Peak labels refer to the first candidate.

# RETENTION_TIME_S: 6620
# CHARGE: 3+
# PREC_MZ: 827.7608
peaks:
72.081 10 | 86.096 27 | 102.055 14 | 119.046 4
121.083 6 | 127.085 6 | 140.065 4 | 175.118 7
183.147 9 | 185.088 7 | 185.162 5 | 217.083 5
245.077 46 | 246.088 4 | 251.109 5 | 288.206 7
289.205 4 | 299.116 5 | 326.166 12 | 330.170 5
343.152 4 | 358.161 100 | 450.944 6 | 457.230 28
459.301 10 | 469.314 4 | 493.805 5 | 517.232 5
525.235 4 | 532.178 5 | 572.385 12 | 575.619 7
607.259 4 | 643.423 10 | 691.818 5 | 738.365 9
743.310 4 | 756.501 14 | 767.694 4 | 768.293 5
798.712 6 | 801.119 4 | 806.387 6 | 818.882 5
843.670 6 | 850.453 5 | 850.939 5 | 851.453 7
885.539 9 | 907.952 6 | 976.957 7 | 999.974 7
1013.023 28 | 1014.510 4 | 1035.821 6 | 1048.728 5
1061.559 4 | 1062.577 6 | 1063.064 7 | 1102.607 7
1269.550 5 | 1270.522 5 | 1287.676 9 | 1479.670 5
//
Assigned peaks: 175.118 (y1); 288.206 (y2); 459.301 (y3); 572.385 (y4); 643.423 (y5); 756.501 (y6); 885.539 (y7); 493.805 (y8^2+); 1287.676 (y11); 850.453 (y15^2+); 907.952 (y16^2+); 1013.023 (y18^2+); 1062.577 (y19^2+); 245.077 (b2); 358.161 (b3); 457.230 (b4); 217.083 (a2); 330.170 (a3); 469.314 (internal LALK(carb)); 72.081 (immonium V); 86.096 (immonium L/I); 102.055 (immonium E)
Candidate: DEIVPIDPDSIADDTELALK(carb)IR (leaning)

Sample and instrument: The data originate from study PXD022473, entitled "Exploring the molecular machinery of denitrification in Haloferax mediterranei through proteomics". Organism(s): Haloferax mediterranei ATCC 33500. Experimental condition: strain: R-4 (ATCC 33500); material: membrane fraction (detergent micelles); genotype: wild type; treatment: anaerobic with 50 mM nitrate (denitrifying); time: 6 days anaerobic incubation; medium: 20% salt water with 0.5% yeast extract; extract: Triton X-100 solubilised membrane proteins; method: reversed-phase peptide LC, positive ESI QTOF, Auto MS/MS. Protease for the digest: trypsin. For these spectra the fragmentation method was CID.